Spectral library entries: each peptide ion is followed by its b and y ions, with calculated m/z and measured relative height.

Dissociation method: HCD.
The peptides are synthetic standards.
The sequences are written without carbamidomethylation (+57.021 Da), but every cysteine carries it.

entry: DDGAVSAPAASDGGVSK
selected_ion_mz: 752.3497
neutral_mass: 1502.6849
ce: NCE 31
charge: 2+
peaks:
  147.113 87 y1
  231.061 58 b2
  234.145 42 y2
  288.083 421 b3
  359.120 620 b4
  390.235 25 y4
  444.725 94 y10++
  447.256 99 y5
  458.188 112 b5
  545.220 41 b6
  562.283 47 y6
  616.257 45 b7
  649.315 80 y7
  720.352 106 y8
  791.389 45 y9
  888.442 1000 y10
  959.479 223 y11
  1046.511 624 y12
  1145.580 148 y13

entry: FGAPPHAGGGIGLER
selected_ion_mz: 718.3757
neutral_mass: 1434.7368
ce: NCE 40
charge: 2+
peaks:
  175.119 302 y1
  205.097 381 b2
  276.134 95 b3
  373.187 25 b4
  417.246 18 y3
  474.267 54 y4
  483.759 430 y10++
  532.286 195 y11++
  580.812 250 y12++
  587.351 16 y5
  607.299 17 b6
  644.373 23 y6
  701.394 102 y7
  758.416 735 y8
  829.453 1000 y9
  966.512 354 y10
  1063.564 589 y11
  1160.617 62 y12

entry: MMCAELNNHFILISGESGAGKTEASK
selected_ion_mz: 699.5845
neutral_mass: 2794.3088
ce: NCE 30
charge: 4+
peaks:
  147.113 304 y1
  263.088 432 b2
  305.182 71 y3
  423.119 289 b3
  424.727 54 y9++
  468.243 389 y10++
  535.272 210 y5
  561.275 199 y12++
  604.791 456 y13++
  661.333 292 y14++
  687.352 232 y20+++
  717.875 252 y15++
  720.389 483 y7
  725.046 271 y21+++
  768.061 341 y22+++
  774.417 187 y16++
  791.740 591 y23+++
  845.083 1000 y24+++
  847.952 214 y17++
  848.447 484 y9
  888.763 165 y25+++
  916.481 190 y18++
  935.479 455 y10
  1030.524 204 y20++
  1121.543 227 y12
  1208.575 518 y13

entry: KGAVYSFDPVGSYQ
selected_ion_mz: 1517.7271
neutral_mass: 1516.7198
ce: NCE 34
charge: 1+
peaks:
  147.076 95 y1
  186.124 21 b2
  257.161 89 b3
  310.140 122 y2
  356.229 320 b4
  454.193 58 y4
  519.293 238 b5
  553.262 23 y5
  606.325 137 b6
  650.314 416 y6
  753.393 188 b7
  765.341 41 y7
  868.420 1000 b8
  965.473 49 b9
  1064.541 134 b10
  1208.595 41 b12
  1371.658 36 b13

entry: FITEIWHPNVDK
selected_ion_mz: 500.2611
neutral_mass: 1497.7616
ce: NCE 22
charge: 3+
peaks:
  147.113 11 y1
  261.160 121 b2
  262.140 4 y2
  286.656 6 y5++
  355.185 7 y6++
  361.208 1 y3
  362.207 10 b3
  448.225 20 y7++
  464.240 3 b7++
  475.251 3 y4
  491.250 6 b4
  504.767 47 y8++
  569.288 47 y9++
  569.788 28 b9++
  572.304 46 y5
  604.334 3 b5
  619.812 1000 y10++
  676.354 75 y11++
  709.363 22 y6
  895.442 23 y7
  1008.526 9 y8

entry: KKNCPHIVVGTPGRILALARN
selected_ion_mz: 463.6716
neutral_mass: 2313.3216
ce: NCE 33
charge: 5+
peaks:
  129.102 392 b2++
  133.061 72 y1
  180.603 7 y3++
  186.124 12 b3++
  237.145 30 y4++
  257.197 12 b2
  289.162 28 y2
  326.517 14 b8+++
  360.199 245 y3
  360.893 200 y10+++
  371.240 8 b3
  383.195 155 b6++
  439.737 315 b7++
  463.587 13 b13+++
  473.283 147 y4
  489.271 307 b8++
  492.309 199 y9++
  515.621 15 b14+++
  531.271 21 b4
  538.805 101 b9++
  540.835 1000 y10++
  544.320 106 y5
  553.315 34 b15+++
  567.316 192 b10++
  591.010 21 b16+++
  591.359 32 y11++
  614.689 22 b17+++
  617.840 26 b11++
  619.870 44 y12++
  657.404 13 y6
  765.382 20 b6
  770.488 16 y7
  878.466 16 b7

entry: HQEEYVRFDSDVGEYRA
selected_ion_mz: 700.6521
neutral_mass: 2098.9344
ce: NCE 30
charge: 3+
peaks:
  246.156 11 y2
  266.125 647 b2
  393.674 8 b6++
  395.167 65 b3
  409.219 490 y3
  471.725 72 b7++
  524.210 57 b4
  538.262 20 y4
  545.259 17 b8++
  595.283 167 y5
  602.773 269 b9++
  646.289 31 b10++
  657.807 44 y11++
  687.273 77 b5
  694.352 447 y6
  703.802 303 b11++
  707.341 68 y12++
  753.336 70 b12++
  781.847 52 b13++
  786.342 37 b6
  788.873 151 y13++
  809.379 35 y7
  846.368 190 b14++
  853.394 237 y14++
  896.411 218 y8
  917.916 1000 y15++
  981.945 975 y16++
  1011.438 34 y9
  1158.506 45 y10

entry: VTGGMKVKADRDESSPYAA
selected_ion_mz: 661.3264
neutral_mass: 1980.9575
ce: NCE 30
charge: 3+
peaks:
  161.092 370 y2
  201.123 163 b2
  258.145 18 b3
  324.155 17 y3
  421.208 58 y4
  508.240 15 y5
  574.302 25 b6
  595.272 27 y6
  629.832 23 b12++
  673.370 20 b7
  737.870 36 b14++
  781.386 742 b15++
  829.912 110 b16++
  862.917 31 y16++
  891.428 78 y17++
  911.444 1000 b17++
  941.952 49 y18++
  946.962 142 b18++

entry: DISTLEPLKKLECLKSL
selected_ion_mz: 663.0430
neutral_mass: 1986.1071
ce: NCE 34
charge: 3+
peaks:
  132.102 637 y1
  219.134 178 y2
  229.118 1000 b2
  316.150 121 b3
  347.229 254 y3
  616.376 85 y10++
  620.344 168 y5
  664.902 730 y11++
  729.423 190 y12++
  749.386 123 y6
  785.965 162 y13++
  836.489 223 y14++
  862.470 123 y7
  880.005 927 y15++
  990.565 123 y8
  1328.797 152 y11